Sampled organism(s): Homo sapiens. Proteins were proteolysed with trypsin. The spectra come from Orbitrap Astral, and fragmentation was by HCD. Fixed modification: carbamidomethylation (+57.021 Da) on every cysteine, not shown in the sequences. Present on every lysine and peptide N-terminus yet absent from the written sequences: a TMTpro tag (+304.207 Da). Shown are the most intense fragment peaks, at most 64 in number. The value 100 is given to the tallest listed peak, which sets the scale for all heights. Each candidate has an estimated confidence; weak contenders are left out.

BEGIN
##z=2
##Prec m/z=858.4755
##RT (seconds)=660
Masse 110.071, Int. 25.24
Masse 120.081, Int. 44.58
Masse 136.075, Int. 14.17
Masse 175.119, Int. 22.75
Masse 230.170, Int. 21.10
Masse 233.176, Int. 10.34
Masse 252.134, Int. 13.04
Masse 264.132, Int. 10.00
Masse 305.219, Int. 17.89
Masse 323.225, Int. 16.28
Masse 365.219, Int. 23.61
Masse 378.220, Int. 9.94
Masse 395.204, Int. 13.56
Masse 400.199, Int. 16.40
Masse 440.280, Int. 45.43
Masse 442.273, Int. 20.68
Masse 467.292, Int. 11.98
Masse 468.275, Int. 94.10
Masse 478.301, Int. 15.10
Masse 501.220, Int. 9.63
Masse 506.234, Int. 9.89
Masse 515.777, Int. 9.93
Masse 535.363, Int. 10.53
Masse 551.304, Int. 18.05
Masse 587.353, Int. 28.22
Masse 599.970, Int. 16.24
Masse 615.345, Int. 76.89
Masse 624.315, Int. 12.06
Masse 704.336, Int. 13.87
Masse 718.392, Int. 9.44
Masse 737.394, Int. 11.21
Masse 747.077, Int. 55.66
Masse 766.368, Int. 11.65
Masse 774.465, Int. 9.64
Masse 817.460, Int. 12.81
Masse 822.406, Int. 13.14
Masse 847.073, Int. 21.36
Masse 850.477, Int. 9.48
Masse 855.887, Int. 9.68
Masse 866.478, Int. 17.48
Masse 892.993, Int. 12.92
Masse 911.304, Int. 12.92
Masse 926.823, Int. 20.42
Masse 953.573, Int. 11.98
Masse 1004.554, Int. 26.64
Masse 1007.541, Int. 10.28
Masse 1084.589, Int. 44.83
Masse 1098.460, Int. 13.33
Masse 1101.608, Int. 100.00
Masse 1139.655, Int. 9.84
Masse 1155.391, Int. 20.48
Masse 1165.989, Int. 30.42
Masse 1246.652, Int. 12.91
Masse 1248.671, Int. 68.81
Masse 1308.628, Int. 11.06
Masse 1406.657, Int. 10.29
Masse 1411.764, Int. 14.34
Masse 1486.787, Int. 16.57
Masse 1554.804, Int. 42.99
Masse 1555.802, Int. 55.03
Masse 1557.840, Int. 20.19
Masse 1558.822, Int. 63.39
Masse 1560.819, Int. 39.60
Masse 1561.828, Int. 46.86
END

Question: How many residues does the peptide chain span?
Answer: Residues: 12.

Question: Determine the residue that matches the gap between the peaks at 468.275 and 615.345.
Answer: Peak-to-peak difference 147.070; matches phenylalanine (F), residue mass 147.068.

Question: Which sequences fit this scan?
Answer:
1) YFPPGILTQYGR 99%

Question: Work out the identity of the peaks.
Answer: imm F at 120.081, imm Y at 136.075, y1 at 175.119, PPG internal at 252.134, PPGI internal at 365.219, y3 at 395.204, a1 at 440.280, b1 at 468.275, PPGIL internal at 478.301, y4-NH3 at 506.234, y10 2+ at 551.304, a2 at 587.353, b2 at 615.345, y5 at 624.315, y6 at 737.394, y7 at 850.477, b5 at 866.478, y9 at 1004.554, y10-NH3 at 1084.589, y10 at 1101.608, y11 at 1248.671

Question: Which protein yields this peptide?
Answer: Amine oxidase [flavin-containing] B (MAOB, P27338), residues 401 to 412.